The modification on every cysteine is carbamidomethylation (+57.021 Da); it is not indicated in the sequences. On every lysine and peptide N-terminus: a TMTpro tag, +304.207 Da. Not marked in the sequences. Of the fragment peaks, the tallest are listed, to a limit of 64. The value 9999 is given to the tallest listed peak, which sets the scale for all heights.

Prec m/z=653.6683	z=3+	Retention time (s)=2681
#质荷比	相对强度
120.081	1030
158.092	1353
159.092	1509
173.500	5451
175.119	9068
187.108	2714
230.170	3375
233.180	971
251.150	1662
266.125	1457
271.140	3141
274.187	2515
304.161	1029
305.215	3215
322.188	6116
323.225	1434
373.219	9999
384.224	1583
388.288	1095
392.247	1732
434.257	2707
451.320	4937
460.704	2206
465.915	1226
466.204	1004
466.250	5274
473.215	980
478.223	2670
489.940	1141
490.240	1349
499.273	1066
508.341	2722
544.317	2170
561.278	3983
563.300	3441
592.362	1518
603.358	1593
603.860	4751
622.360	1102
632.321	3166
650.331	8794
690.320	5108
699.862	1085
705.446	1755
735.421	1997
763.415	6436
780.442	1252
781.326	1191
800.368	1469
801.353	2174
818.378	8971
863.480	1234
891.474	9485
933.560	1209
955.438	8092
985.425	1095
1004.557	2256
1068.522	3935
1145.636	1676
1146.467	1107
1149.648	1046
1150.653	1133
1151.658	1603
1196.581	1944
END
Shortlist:
1. EESLQLHQEAWER, probability 0.99
Modifications: only the fixed ones
Formula: C79[13C]7H132N22[15N]2O28
Theoretical neutral mass: 1957.9818 Da
Cleavages seen: 12 of 12
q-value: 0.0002
Protein: UPF2, regulator of nonsense mediated mRNA decay (Upf2, A0ABK0L3P4)
Location: 132-144
Neutral mass: 1957.983 Da
Peak identities: 158.092 y1-NH3; 159.092 W immonium; 175.119 y1; 251.150 internal-LH; 266.125 internal-HQ; 304.161 y2; 305.215 intact tag; 434.257 b1; 466.204 internal-HQEA; 473.215 y3-NH3; 478.223 y7²⁺; 490.240 y3; 561.278 y4; 563.300 b2; 632.321 b3-H2O; 650.331 b3; 690.320 y5; 699.862 b9²⁺; 735.421 a4; 763.415 b4; 800.368 y6-H2O; 801.353 y6-NH3; 818.378 y6; 863.480 a5; 891.474 b5; 955.438 y7; 1004.557 b6; 1068.522 y8; 1196.581 y9

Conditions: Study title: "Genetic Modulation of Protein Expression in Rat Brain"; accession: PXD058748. The sample was taken from Rattus norvegicus. Sample details: material: whole brain. The enzyme used for digestion was trypsin. The measurements used Orbitrap Fusion as the mass spectrometer and HCD for fragmentation.